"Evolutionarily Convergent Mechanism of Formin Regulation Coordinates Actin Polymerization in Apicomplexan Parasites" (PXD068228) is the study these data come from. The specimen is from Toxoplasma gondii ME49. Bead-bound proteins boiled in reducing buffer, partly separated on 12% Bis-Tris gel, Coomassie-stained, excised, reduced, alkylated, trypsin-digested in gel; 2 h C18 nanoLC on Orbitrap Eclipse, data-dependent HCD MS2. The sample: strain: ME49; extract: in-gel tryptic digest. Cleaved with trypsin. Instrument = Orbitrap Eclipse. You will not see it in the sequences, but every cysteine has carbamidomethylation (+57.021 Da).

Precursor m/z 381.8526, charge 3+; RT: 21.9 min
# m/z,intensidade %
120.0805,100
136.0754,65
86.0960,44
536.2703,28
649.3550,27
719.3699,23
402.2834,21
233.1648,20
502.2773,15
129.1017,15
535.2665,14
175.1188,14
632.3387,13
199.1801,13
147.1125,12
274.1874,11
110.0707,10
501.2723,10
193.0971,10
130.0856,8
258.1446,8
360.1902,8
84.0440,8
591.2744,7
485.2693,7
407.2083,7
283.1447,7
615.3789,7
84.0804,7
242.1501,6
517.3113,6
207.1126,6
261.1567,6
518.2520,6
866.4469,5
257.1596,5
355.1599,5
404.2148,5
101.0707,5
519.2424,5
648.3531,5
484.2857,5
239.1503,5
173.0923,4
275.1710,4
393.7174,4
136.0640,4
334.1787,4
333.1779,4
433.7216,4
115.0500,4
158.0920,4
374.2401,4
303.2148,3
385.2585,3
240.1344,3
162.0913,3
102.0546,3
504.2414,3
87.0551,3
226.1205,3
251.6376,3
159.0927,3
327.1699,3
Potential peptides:
#1 GGYFSDDVRK: very strong
Calculated mass: 1142.5356 Da
Precursor error: +0.3 ppm
Bond coverage: 8 of 9
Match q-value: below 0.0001
From protein: Transmembrane protein (TGME49_233220, S8F2E2)
Organism: Toxoplasma gondii
Order not fixed by the main ion series: none
Annotated peaks:
* 120.0805 = immonium F
* 136.0754 = immonium Y
* 719.3699 = y_6
* 402.2834 = y_3
* 129.1017 = y_1-H2O
* 632.3387 = y_5
* 147.1125 = y_1
* 130.0856 = y_1-NH3
* 360.1902 = y_6^2
* 84.0804 = immonium K-NH3
* 517.3113 = y_4
* 866.4469 = y_7
* 433.7216 = y_7^2
* 115.0500 = b_2
* 303.2148 = y_2
* 385.2585 = y_3-NH3
* 87.0551 = a_2